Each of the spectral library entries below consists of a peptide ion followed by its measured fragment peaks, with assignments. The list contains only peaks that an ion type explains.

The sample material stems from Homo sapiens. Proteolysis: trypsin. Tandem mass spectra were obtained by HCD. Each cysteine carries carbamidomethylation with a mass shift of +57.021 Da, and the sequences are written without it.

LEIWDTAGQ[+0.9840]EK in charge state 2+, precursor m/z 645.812
(159.092 6) <imm(W)>
(215.138 57) <a2>
(243.133 100) <b2>
(258.146 4) <y2-H2O>
(272.174 6) <internal IW-CO>
(276.155 3) <y2>
(300.171 12) <internal IW>
(356.217 10) <b3>
(459.697 3) <y8-NH3(2+)>
(462.219 16) <y4>
(533.256 10) <y5>
(634.303 37) <y6>
(749.328 62) <y7>
(917.397 5) <y8-H2O>
(935.407 99) <y8>
(1048.488 52) <y9>
(1177.527 5) <y10>
ID confidence: very high